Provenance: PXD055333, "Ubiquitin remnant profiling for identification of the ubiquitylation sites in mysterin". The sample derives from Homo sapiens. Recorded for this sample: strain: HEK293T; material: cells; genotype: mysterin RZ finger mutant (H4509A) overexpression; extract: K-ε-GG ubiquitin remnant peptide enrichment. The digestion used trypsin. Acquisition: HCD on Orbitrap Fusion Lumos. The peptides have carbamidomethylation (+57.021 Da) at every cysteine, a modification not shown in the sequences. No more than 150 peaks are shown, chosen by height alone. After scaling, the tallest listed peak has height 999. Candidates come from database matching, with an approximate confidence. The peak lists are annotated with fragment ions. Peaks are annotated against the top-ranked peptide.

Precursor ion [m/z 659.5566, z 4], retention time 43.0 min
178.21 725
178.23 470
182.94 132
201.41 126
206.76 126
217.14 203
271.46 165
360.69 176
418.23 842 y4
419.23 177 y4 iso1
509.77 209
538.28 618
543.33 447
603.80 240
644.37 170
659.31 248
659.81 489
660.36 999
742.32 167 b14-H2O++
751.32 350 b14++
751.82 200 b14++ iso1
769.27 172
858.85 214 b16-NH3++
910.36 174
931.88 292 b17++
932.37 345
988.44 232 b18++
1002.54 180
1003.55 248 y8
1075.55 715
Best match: LSSEHYSSQSHGNSMTELK(+114.04)PSSK
P(correct): 60%